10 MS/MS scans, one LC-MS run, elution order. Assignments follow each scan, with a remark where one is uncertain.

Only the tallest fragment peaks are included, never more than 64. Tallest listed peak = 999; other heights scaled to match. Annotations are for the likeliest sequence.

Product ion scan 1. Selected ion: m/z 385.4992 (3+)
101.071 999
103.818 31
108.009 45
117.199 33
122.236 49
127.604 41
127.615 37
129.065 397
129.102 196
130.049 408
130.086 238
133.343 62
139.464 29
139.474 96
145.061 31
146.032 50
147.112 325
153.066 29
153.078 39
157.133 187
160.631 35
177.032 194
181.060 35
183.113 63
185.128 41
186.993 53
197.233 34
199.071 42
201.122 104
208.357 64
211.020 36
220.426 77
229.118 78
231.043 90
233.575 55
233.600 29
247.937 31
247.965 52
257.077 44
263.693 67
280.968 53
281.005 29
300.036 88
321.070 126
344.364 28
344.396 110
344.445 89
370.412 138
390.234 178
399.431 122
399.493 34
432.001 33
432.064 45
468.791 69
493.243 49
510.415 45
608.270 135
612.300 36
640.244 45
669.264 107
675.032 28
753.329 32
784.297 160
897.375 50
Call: unidentified

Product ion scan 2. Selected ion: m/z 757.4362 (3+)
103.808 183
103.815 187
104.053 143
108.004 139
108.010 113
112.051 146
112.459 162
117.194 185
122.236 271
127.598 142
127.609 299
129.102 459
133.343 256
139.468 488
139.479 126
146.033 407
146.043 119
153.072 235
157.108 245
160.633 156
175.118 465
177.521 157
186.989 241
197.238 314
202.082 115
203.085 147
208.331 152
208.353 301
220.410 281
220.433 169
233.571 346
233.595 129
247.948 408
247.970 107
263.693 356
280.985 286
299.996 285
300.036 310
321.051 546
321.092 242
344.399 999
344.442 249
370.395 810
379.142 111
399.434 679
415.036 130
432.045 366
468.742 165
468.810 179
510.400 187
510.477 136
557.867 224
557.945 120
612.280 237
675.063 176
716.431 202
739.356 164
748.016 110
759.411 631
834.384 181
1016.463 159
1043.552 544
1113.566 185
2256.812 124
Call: no confident match

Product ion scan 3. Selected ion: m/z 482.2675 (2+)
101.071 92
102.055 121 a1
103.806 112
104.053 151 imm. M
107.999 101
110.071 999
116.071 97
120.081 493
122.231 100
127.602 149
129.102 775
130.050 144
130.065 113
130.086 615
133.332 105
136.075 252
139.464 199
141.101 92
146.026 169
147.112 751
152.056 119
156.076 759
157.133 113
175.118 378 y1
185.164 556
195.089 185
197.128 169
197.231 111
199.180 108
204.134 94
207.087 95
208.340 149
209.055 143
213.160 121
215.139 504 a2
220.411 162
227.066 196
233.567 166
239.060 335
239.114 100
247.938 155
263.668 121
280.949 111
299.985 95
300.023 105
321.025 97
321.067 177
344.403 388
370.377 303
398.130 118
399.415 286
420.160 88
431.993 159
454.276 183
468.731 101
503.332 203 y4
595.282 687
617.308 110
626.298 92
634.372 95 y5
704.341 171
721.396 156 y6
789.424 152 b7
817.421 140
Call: EISMSIKR
Estimated confidence: 0.60

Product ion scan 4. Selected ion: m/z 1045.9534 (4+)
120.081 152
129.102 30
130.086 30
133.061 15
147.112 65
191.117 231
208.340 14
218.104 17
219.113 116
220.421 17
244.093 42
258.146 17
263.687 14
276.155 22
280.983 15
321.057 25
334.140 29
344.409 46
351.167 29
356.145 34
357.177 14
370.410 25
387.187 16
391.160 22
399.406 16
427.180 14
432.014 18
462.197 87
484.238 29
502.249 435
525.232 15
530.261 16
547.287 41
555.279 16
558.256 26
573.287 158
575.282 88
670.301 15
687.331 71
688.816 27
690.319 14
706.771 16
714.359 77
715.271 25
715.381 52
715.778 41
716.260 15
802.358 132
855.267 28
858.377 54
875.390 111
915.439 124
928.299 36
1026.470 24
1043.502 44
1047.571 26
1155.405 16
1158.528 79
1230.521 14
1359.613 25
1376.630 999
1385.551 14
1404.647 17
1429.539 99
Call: unassigned

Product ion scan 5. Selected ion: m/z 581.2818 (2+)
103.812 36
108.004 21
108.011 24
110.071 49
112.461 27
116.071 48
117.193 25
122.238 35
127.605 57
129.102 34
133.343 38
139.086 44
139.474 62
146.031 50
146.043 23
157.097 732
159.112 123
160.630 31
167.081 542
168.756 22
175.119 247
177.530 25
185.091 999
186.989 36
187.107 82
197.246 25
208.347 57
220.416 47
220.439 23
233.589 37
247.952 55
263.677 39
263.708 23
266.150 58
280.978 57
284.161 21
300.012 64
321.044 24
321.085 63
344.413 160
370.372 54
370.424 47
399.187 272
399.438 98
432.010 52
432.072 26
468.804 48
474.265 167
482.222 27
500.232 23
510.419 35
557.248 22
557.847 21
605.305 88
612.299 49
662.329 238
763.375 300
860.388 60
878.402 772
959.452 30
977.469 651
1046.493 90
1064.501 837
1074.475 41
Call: no reliable match

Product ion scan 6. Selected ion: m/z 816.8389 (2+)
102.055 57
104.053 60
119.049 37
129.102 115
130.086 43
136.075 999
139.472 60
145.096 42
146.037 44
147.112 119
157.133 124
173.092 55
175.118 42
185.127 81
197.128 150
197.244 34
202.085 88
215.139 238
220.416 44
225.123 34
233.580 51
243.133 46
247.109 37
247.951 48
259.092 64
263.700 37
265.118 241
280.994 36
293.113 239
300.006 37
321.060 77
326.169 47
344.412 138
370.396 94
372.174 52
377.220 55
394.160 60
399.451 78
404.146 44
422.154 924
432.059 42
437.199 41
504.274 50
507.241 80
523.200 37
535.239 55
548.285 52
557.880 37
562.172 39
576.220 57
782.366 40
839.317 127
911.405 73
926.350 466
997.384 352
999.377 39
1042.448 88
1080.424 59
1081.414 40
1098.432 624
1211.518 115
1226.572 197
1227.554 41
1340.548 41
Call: no confident match

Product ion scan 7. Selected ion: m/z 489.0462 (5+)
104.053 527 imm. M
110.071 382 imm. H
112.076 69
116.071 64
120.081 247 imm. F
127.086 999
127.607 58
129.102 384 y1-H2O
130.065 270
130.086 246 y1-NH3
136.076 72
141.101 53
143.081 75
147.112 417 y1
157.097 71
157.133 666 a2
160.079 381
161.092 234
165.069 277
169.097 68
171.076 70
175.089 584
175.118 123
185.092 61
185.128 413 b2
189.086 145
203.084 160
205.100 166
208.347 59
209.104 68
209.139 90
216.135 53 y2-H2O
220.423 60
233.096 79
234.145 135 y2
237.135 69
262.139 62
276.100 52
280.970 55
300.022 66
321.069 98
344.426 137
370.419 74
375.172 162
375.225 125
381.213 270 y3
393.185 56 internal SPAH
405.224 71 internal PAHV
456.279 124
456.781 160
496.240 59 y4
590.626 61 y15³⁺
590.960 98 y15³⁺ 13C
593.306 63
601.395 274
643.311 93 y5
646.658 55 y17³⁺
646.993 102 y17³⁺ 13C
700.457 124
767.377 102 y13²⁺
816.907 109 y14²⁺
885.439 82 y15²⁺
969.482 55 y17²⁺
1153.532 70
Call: IAMTSPAHVTGINRPHDFDFSK
Estimated confidence: 0.90
Probable second peptide in the scan: M(ox)QVILLDK (2+, m/z 488.28): y2 262.139, b2 276.100, b3 375.172, y3 375.225, y5 601.395, y6 700.457

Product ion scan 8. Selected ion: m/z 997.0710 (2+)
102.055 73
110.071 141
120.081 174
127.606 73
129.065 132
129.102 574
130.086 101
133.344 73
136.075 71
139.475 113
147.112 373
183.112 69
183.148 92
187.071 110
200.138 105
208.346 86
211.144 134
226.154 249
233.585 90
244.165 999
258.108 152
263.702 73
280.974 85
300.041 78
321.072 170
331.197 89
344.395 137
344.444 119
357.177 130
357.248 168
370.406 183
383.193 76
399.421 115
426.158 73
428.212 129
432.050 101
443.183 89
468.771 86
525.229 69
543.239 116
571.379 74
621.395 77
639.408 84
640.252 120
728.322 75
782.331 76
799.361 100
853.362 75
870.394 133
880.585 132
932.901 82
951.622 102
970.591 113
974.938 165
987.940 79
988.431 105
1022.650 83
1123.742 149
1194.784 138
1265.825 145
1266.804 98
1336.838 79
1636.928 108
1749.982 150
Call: no peptide assigned

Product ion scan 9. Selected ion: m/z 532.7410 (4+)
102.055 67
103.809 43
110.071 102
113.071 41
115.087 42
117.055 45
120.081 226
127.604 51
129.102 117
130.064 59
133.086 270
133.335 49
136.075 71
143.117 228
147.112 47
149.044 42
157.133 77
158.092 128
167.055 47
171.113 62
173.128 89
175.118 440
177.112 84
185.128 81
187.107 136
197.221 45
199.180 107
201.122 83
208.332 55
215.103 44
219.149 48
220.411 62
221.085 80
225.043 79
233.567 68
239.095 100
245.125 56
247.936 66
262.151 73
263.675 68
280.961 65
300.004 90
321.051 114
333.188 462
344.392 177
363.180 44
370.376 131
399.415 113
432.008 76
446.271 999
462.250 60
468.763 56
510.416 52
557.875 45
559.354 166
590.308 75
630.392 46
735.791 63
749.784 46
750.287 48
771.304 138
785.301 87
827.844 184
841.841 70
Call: no peptide assigned

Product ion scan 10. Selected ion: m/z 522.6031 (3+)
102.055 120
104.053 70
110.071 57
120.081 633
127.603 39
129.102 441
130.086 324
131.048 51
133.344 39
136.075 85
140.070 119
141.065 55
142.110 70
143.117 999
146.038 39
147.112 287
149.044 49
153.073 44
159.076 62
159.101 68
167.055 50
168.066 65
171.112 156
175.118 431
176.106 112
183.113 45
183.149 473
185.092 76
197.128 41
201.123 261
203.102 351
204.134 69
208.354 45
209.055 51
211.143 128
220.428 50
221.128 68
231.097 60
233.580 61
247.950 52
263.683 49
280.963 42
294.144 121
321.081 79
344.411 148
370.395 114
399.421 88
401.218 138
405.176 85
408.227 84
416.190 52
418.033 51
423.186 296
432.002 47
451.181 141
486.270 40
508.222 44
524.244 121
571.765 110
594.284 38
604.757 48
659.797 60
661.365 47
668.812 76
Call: no confident match

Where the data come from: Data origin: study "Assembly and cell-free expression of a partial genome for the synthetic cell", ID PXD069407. A multicistronic plasmid carrying several genes relevant to a synthetic cell, forming a partial minimal genome, was expressed in the recombinant PURE cell-free system. Recorded for this sample: material: cell-free expression reaction (PURE system); time: 16 h at 37 °C; extract: tryptic digest. The proteins were cleaved with trypsin. Spectrometer: Q Exactive.